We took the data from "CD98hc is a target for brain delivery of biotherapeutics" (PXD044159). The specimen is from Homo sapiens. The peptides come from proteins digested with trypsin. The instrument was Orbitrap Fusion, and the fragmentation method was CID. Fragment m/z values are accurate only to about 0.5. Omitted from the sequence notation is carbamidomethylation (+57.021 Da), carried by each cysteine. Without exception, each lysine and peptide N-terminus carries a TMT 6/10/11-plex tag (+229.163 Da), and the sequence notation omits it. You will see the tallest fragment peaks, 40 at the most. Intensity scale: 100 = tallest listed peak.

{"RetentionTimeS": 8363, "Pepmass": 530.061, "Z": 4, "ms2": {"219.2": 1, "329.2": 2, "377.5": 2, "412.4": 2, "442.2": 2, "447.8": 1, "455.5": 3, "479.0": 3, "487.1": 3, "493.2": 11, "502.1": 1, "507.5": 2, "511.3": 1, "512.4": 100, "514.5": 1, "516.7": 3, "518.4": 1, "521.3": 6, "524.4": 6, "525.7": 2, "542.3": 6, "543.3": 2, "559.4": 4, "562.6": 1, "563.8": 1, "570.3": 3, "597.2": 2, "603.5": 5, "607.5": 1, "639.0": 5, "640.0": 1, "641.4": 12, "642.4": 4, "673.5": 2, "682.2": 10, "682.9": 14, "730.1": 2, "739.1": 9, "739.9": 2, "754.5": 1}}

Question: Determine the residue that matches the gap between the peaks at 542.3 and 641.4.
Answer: The difference is 99.1, which corresponds to valine (V), residue mass 99.1.

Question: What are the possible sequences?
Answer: LAAGVLSAFHHTLQLGPR [99%]

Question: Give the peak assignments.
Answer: y13^3 at 493.2, b4-H2O at 524.4, b4 at 542.3, b4+i at 543.3, y5 at 570.3, y10^2 at 603.5, y11^2 at 639.0, b5 at 641.4, b5+i at 642.4, y12^2 at 682.2, y13^2 at 739.1

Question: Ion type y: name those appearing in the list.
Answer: y5, y10, y11, y12 and y13.

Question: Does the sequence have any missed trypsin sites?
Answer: No missed sites.